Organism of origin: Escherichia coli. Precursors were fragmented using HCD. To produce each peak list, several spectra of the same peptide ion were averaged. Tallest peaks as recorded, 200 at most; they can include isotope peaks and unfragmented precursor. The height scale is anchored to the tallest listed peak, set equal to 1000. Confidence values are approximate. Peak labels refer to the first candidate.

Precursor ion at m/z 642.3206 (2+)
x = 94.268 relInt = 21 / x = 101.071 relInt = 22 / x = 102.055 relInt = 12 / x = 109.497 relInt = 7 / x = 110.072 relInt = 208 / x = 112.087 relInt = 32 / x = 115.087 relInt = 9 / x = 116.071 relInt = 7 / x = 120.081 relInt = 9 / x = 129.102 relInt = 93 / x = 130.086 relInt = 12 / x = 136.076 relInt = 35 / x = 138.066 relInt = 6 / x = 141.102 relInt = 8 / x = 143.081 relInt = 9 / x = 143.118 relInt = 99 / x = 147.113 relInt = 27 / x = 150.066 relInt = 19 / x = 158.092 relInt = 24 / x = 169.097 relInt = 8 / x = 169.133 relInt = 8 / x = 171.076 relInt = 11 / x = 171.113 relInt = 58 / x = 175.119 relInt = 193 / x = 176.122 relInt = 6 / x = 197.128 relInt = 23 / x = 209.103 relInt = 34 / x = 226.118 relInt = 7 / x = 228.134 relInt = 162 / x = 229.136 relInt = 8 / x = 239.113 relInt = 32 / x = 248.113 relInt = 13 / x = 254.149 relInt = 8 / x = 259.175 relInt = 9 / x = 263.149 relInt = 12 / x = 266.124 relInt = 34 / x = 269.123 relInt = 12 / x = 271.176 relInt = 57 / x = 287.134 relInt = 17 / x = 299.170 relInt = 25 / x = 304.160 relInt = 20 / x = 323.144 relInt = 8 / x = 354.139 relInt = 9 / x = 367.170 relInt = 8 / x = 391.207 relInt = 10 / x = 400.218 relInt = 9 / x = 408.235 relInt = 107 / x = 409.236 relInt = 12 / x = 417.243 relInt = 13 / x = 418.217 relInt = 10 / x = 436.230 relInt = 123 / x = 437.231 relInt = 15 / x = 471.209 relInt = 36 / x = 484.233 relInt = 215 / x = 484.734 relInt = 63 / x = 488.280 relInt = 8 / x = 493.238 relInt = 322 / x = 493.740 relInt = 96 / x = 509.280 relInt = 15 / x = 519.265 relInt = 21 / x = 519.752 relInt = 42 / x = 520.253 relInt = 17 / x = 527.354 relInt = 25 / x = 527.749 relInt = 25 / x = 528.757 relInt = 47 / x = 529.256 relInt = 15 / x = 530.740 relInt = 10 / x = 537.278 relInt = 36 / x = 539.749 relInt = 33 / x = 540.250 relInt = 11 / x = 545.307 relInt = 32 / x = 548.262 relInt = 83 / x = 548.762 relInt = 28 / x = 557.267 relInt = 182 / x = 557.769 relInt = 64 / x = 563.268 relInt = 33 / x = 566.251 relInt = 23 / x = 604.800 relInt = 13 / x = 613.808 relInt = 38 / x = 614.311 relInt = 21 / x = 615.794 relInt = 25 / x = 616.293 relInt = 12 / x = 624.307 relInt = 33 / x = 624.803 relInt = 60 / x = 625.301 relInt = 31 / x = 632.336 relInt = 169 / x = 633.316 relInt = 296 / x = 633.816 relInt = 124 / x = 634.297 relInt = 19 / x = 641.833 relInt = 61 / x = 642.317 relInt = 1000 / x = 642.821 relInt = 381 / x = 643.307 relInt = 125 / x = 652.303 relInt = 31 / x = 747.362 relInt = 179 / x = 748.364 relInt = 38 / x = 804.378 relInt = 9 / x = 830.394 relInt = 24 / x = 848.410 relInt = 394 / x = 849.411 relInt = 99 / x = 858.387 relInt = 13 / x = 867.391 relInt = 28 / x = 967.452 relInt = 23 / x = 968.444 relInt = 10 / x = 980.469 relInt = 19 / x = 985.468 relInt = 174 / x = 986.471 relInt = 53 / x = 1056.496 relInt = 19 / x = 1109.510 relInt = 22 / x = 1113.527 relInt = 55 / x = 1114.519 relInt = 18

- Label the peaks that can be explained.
  y1 175.12
y2 304.16
y3 417.24
y4 488.28
y5 545.31
y6 632.34
y7 747.36
y8 848.41
y9 985.47
y9^2 493.24
y10 1056.50
y10^2 528.76
y11 1113.53
y11^2 557.27
y12^2 613.81
b2 171.11
b3 228.13
b4 299.17
b5 436.23
b6 537.28
b7 652.30
b10 867.39
y1-NH3 158.09
y2-NH3 287.13
y3-NH3 400.22
y8-H2O 830.39
y9-H2O 967.45
y9-H2O^2 484.23
y10-H2O^2 519.75
y11-H2O^2 548.26
y12-H2O^2 604.80
b5-H2O 418.22
b6-H2O 519.27
b7-H2O 634.30
a2 143.12
a4 271.18
a5 408.24
a6 509.28
a7 624.31
parent-H2O^2 633.32
parent^2 642.32
int(AH) 209.10
int(HT) 239.11
int(GAH) 266.12
int(HTD) 354.14
int(GAHT) 367.17
immonium E 102.06
immonium H 110.07
immonium R-NH3 112.09
y1 iso1 176.12
b3 iso1 229.14
a5 iso1 409.24
b5 iso1 437.23
y9-H2O^2 iso1 484.73
y9^2 iso1 493.74
y10-H2O^2 iso1 520.25
y10^2 iso1 529.26
y11-H2O^2 iso1 548.76
y11^2 iso1 557.77
y12^2 iso1 614.31
parent-H2O^2 iso1 633.82
parent^2 iso1 642.82
y7 iso1 748.36
y8 iso1 849.41
y9-H2O iso1 968.44
y9 iso1 986.47
y11 iso1 1114.52

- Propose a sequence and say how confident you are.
  GLGAHTDSGALER
How sure: 99%
Other candidates: none in contention

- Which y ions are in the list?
  y1, y2, y3, y4, y5, y6, y7, y8, y9, y10, y11 and y12.

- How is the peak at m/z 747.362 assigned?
  m/z 747.362 is due to y7, that is, the last 7 residues (DSGALER), charge 1+.

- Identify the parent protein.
  Uncharacterized protein YbiU (ybiU, P75791), residues 199 to 211.